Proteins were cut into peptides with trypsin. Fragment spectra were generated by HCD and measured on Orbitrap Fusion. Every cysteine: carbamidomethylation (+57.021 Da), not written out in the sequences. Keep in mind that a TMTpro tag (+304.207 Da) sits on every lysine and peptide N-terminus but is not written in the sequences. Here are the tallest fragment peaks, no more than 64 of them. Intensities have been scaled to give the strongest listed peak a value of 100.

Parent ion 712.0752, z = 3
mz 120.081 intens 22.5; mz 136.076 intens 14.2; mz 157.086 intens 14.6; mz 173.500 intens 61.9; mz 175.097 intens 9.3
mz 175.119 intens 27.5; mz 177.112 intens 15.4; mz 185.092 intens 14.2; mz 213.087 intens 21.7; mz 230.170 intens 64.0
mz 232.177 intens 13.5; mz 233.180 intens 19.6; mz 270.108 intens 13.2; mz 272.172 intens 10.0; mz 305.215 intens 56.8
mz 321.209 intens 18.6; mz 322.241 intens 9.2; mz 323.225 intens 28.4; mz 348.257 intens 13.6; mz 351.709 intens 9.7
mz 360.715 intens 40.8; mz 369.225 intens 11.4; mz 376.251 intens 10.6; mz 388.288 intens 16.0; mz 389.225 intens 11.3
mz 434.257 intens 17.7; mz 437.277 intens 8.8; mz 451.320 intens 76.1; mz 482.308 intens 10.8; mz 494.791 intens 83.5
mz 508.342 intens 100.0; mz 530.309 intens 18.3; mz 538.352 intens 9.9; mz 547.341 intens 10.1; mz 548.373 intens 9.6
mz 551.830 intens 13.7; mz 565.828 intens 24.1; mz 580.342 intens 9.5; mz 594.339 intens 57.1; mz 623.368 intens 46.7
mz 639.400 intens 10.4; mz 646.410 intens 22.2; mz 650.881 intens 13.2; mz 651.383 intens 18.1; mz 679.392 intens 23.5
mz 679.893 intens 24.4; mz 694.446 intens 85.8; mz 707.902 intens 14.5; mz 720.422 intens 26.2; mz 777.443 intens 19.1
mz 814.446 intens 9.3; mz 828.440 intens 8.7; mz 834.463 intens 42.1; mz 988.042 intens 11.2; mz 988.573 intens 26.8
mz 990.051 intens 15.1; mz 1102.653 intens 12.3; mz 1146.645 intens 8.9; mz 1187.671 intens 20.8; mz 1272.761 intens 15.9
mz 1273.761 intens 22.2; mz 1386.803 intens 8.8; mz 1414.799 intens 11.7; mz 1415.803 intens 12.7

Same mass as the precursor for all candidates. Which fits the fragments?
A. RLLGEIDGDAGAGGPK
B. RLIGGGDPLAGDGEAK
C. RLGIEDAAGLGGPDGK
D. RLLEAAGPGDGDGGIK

C, which is RLGIEDAAGLGGPDGK.

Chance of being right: 0.99
Explained peaks:
y1	451.320
y2	508.342
y3	623.368
y4	720.422
y4 2+	360.715
y5	777.443
y5 2+	389.225
y6	834.463
y10	1146.645
b5 2+	437.277
b6	988.573
b6 2+	494.791
b7 2+	530.309
b8 2+	565.828
b9	1187.671
b9 2+	594.339
b10 2+	650.881
b11 2+	679.392
b12	1414.799
b12 2+	707.902
y4-H2O 2+	351.709
a12	1386.803
internal-PD-CO	185.092
internal-PD	213.087
internal-GPD	270.108
cleaved tag	305.215
b10 2+ isotope	651.383
b11 2+ isotope	679.893
b12 isotope	1415.803